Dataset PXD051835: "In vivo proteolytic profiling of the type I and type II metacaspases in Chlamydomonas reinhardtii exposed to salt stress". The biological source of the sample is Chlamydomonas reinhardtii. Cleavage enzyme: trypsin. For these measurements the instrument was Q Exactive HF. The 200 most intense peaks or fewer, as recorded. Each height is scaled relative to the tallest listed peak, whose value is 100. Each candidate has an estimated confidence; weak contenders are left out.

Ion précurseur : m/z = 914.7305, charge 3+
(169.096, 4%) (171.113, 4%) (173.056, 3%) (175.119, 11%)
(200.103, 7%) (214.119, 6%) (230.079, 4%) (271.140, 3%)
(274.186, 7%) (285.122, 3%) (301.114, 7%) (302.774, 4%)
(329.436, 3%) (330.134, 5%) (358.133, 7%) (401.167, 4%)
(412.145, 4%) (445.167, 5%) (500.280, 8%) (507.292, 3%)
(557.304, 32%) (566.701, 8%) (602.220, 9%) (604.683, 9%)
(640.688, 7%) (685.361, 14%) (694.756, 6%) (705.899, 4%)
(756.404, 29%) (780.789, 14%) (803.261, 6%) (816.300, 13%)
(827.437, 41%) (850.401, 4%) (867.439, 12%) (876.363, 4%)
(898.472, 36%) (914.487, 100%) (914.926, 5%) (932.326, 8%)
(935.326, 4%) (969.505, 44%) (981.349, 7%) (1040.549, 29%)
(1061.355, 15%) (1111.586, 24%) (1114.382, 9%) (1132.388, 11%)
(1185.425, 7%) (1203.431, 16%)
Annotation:
969.51 y10
827.44 y8
898.47 y9
557.30 y5
1040.55 y11
756.40 y7
1111.59 y12
1203.43 b14
1061.36 b12
685.36 y6
175.12 y1
1132.39 b13
1114.38 b13-H2O
500.28 y4
932.33 b11
301.11 internal QGD
274.19 y2
200.10 internal AQ
358.13 internal QGDG
1185.43 b14-H2O
214.12 internal AAA
445.17 b6
230.08 internal DGG
401.17 internal EEAA
271.14 internal AAQ
173.06 internal DG
Shortlist: {"SGGGADGGDEEEAAQGDGAAAAAAAQGPEVR": "very strong, 99%"}
Share of listed intensity explained: 62%
Taxon: Chlamydomonas reinhardtii
Order taken from the database: S1-D6, G7-E11, Q15-A19, P28-E29